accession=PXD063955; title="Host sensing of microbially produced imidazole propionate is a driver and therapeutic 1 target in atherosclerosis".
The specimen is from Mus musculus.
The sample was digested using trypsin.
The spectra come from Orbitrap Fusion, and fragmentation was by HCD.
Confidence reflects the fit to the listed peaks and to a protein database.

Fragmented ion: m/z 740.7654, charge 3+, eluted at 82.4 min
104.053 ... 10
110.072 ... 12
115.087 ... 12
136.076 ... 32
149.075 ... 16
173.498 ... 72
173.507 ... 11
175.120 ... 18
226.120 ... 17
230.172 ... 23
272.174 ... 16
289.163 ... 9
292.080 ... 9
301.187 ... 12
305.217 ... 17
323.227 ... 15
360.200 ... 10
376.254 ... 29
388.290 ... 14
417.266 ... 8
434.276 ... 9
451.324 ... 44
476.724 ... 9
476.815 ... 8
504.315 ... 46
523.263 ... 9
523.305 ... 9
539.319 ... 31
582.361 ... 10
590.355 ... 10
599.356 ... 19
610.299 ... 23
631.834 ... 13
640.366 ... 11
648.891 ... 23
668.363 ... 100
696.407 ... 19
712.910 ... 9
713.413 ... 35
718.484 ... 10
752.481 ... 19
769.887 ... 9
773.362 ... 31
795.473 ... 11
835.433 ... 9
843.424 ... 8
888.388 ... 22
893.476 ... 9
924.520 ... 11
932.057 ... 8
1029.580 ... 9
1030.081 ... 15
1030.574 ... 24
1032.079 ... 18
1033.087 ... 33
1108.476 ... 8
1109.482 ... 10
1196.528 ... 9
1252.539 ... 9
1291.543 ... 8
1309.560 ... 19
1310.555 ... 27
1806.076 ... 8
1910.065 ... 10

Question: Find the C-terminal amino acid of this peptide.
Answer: Lysine (K).

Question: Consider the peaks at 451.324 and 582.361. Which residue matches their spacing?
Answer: The gap comes to 131.037. The residue that fits is methionine (M), residue mass 131.040.

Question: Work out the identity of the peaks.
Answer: 104.053 = immonium M, 305.217 = whole tag, 451.324 = y1, 582.361 = y2, 590.355 = b5-H2O++, 599.356 = b5++, 648.891 = b6++, 696.407 = y3, 713.413 = b7++, 795.473 = y4, 924.520 = y5

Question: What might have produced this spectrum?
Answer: (tmtpro)-K(tmtpro)EETTVEVNMK(tmtpro) (very high)

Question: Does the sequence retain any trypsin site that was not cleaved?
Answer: Yes: after K1 (1 in all).

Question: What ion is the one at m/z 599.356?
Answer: The peak at m/z 599.356 belongs to b5++, i.e. the first 5 residues (KEETT), charge 2+.

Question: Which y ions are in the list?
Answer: y1, y2, y3, y4 and y5.